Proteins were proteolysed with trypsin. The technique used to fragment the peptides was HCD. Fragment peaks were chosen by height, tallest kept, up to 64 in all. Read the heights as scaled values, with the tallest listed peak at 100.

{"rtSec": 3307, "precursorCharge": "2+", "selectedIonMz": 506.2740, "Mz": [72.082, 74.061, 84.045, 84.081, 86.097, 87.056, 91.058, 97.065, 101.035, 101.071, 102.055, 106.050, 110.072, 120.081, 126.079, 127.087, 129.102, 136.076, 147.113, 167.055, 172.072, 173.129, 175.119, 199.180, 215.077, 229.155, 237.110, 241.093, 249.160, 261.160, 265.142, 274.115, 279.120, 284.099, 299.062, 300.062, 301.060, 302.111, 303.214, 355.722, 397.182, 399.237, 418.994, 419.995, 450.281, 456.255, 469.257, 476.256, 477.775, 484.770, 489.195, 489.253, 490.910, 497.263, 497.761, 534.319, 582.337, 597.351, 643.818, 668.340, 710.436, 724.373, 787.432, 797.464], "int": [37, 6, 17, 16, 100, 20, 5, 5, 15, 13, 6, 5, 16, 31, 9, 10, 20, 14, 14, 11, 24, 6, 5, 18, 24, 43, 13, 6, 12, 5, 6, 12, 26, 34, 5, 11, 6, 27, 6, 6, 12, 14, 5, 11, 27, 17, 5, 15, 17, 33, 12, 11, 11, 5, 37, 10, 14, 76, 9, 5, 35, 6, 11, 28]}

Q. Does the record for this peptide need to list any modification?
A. Yes. On the peptide: carbamylation on the N-terminus.

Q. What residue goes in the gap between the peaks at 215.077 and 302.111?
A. The difference is 87.034, which corresponds to serine (S), residue mass 87.032.

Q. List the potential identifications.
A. [+43.0058]-GNSLFFRK (confidence 99%)

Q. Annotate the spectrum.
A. 147.113 = y1 | 303.214 = y2 | 450.281 = y3 | 597.351 = y4 | 710.436 = y5 | 355.722 = y5^2+ | 797.464 = y6 | 399.237 = y6^2+ | 456.255 = y7^2+ | 101.035 = b1 | 215.077 = b2 | 302.111 = b3 | 129.102 = y1-H2O | 284.099 = b3-H2O | 397.182 = b4-H2O | 274.115 = a3 | 497.263 = parent-H2O^2+ | 497.761 = parent-NH3^2+ | 261.160 = LF internal | 84.081 = immonium K-NH3 | 86.097 = immonium L/I | 87.056 = immonium N | 120.081 = immonium F

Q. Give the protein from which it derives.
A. Mitochondrial carrier homolog 2 (MTCH2, Q9Y6C9), residues 281 to 288.

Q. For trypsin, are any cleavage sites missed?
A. After R7; 1 in total.

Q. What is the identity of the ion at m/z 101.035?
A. The peak at m/z 101.035 is the ion b1, which here means the first residue (G), charge 1+.

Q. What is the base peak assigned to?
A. The signal at m/z 86.097 is annotated immonium L/I: the immonium ion of leucine or isoleucine.